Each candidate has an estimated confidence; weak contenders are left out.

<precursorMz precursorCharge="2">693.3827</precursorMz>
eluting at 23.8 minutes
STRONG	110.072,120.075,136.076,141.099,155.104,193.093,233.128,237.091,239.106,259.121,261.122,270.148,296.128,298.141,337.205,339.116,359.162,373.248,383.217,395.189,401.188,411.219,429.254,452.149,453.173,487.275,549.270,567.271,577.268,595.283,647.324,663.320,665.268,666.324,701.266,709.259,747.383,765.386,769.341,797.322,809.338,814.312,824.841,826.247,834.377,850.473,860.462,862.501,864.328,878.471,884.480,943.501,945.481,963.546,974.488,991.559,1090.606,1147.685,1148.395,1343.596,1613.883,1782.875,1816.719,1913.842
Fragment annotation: 110.072 (imm H) | 136.076 (imm Y) | 239.106 (y2) | 296.128 (y3) | 395.189 (y4) | 487.275 (b9-H2O 2+) | 577.268 (b5-H2O) | 595.283 (b5) | 647.324 (b12-NH3 2+) | 666.324 (b6) | 747.383 (b7-H2O) | 765.386 (b7) | 850.473 (a8) | 860.462 (b8-H2O) | 878.471 (b8) | 991.559 (b9) | 1090.606 (b10) | 1147.685 (b11)
What it could be:
1) ELTNHAVLLVGYG | confident
Modifications: none
Calculated mass: 1384.7351 Da
Error: +11.4 ppm
Cleavages seen: 7 of 12
Organism: Homo sapiens

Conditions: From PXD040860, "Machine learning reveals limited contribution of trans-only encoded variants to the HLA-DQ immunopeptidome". organism=Homo sapiens. Conditions of this sample: run type: fraction series; strain: IHW09013; material: HLA-homozygous B lymphoblastoid cells; medium: RPMI with 15% fetal bovine serum and sodium pyruvate; extract: HLA-DQ-bound peptides (SPVL3 antibody affinity eluate); fraction: RP-HPLC fraction 22. No protease was added before measurement. Run on TripleTOF 5600.